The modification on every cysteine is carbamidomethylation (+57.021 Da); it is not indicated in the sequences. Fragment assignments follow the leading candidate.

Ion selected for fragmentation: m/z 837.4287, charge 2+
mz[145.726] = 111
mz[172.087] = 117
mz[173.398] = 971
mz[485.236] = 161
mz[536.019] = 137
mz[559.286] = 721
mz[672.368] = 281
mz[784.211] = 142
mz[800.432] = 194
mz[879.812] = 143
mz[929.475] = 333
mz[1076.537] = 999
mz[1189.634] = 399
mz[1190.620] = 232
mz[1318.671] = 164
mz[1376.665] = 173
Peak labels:
* 559.286 = y5
* 672.368 = y6
* 800.432 = y7
* 929.475 = y8
* 1076.537 = y9
* 1189.634 = y10
* 1318.671 = y11
* 485.236 = b5
Top hit: IANGEIFEQIPASER
Estimated probability: 99%
Formula: C73H116N20O25; Monoisotopic mass: 1672.8420 Da; Precursor error: +0.5 ppm; Cleavages seen: 7 of 14; Source protein: Lipoprotein LprG (FEAC_11590, A0A0D8FUR9); Position in protein: 113-127; Organism: Ferrimicrobium acidiphilum; Neutral mass: 1672.843 Da; Order not shown by the fragments: I1-G4, P11-R15

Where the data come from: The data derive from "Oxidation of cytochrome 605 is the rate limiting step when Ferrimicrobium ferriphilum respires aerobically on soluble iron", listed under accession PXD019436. This sample is of Ferrimicrobium acidiphilum DSM 19497 origin. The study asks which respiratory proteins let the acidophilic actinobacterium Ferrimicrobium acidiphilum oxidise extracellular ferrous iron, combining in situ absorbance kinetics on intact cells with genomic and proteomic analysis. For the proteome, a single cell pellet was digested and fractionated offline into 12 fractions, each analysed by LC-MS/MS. Conditions of this sample: run type: fraction series; strain: DSM 19497; material: cells; fraction: basic reverse phase fraction 08. Peptides were produced with trypsin as the protease. Fragmentation: HCD; instrument: Orbitrap Fusion.